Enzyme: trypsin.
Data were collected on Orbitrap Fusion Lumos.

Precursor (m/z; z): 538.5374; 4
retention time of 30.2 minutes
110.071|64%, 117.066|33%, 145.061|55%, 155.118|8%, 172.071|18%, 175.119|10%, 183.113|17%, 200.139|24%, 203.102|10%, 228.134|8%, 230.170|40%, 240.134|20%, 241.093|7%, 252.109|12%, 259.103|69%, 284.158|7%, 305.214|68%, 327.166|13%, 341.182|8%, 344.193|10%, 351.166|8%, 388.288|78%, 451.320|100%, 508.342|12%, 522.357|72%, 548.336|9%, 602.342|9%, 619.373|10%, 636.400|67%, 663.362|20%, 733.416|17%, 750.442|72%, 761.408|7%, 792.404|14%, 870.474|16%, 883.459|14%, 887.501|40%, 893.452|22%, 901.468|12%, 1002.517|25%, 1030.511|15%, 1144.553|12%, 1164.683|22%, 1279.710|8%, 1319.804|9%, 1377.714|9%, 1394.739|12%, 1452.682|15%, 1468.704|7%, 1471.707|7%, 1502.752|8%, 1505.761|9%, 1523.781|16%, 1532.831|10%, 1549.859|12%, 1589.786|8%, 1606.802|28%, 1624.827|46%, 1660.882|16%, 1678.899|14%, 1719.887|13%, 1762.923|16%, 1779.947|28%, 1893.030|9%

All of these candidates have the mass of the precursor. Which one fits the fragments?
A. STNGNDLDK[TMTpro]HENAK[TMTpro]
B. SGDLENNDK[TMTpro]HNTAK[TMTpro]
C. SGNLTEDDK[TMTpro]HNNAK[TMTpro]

Final answer: C, SGNLTEDDK[TMTpro]HNNAK[TMTpro]. Matching b and y ions: 3 for A, 3 for B and 12 for C.

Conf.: 99%
Assignments:
y1: 451.320
y2: 522.357
y3: 636.400
y4: 750.442
y5: 887.501
y6: 1319.804
y8: 1549.859
y9: 1678.899
y10: 1779.947
y11: 1893.030
b2: 145.061
b3: 259.103
y3-NH3: 619.373
y4-NH3: 733.416
y5-NH3: 870.474
y8-NH3: 1532.831
y9-H2O: 1660.882
y10-NH3: 1762.923
b3-H2O: 241.093
a2: 117.066
internal GN: 172.071
internal NL-CO: 200.139
internal NL: 228.134
internal HN: 252.109
internal DK[TMTpro]: 548.336
internal DDK[TMTpro]: 663.362
internal EDDK[TMTpro]: 792.404
H immonium: 110.071
intact tag: 305.214